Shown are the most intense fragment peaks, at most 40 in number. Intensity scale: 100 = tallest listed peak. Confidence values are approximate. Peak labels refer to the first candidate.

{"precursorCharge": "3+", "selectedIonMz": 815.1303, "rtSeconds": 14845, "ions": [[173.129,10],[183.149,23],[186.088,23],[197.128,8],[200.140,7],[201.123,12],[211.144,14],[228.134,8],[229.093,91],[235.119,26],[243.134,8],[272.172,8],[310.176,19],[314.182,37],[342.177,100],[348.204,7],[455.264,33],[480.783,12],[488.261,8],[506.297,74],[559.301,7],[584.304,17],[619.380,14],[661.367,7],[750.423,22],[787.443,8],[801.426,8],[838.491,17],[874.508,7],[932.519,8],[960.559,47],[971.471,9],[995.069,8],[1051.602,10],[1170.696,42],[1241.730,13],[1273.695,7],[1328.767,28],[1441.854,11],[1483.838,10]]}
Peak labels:
* 310.18 = y2
* 506.30 = y4
* 619.38 = y5
* 750.42 = y6
* 960.56 = y8
* 480.78 = y8^2
* 1170.70 = y10
* 1241.73 = y11
* 1328.77 = y12
* 1441.85 = y13
* 838.49 = y15^2
* 995.07 = y18^2
* 1051.60 = y19^2
* 229.09 = b2
* 342.18 = b3
* 455.26 = b4
* 584.30 = b5
* 1273.70 = b12
* 1483.84 = b14
* 314.18 = a3
* 173.13 = int(LS-28)
* 183.15 = int(PL-28)
* 197.13 = int(PV)
* 200.14 = int(NL-28)
* 201.12 = int(LS)
* 211.14 = int(PL)
* 228.13 = int(NL)
* 235.12 = int(PH)
* 243.13 = int(LE)
* 348.20 = int(PHL)
Matches:
  (carb)-ANLLEIAPHLSAPLPIMLPVYK (99%)
PTMs: carbamylation on the N-terminus
Elemental formula: C115H187N27O29S
Monoisotopic mass: 2442.3709 Da
Precursor mass error: -0.7 ppm
Backbone bonds with an ion: 14 of 21
Source protein: Glycerol-3-phosphate dehydrogenase, mitochondrial (GPD2, P43304)
Protein positions: 145-166
Protein's organism: Homo sapiens
Measured neutral mass: 2442.369 Da
Order taken from the database: A1-N2, I6-A7, P8-H9, P13-L14, P15-I16, P19-V20, Y21-K22

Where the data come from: Sample origin: Homo sapiens. Conditions of this sample: material: high-grade serous ovarian tumour tissue; clinical group: high-grade serous ovarian cancer. Peptides were produced with trypsin as the protease. The fragments were produced by HCD.